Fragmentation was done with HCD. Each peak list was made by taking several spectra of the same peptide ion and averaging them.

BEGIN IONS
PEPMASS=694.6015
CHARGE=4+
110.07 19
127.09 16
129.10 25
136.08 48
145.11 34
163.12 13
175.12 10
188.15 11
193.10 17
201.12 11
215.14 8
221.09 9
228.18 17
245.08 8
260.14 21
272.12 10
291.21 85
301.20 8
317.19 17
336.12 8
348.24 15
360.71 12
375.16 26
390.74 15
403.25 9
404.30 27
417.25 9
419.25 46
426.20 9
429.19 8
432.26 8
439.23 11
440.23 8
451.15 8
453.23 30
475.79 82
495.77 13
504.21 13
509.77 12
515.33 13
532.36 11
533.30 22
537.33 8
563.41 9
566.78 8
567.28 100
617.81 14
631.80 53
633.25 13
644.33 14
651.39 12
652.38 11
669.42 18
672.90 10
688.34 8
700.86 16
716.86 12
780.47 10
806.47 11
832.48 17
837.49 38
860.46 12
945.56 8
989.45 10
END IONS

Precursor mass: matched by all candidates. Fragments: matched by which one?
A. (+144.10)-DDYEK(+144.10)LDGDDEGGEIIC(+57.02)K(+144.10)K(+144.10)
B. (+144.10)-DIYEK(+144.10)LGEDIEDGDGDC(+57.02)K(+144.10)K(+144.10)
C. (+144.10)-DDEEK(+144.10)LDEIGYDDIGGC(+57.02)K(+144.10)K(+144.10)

The answer is C, (+144.10)-DDEEK(+144.10)LDEIGYDDIGGC(+57.02)K(+144.10)K(+144.10).

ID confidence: 0.99
Peak labels:
m/z 136.08: imm Y
m/z 145.11: whole tag
m/z 193.10: int(GY-CO)
m/z 221.09: int(GY)
m/z 245.08: int(DE)
m/z 260.14: b1
m/z 291.21: y1
m/z 336.12: int(GYD)
m/z 375.16: b2
m/z 390.74: y4++
m/z 419.25: y5++
m/z 451.15: int(GYDD)
m/z 453.23: b5++
m/z 475.79: y6++
m/z 504.21: b3
m/z 509.77: b6++
m/z 515.33: int(EK(+144.10)L)
m/z 533.30: y7++
m/z 563.41: y2
m/z 567.28: b7++
m/z 631.80: b8++
m/z 633.25: b4
m/z 688.34: b9++
m/z 700.86: y10++
m/z 716.86: b10++
m/z 780.47: y4
m/z 837.49: y5
m/z 989.45: b15-H2O++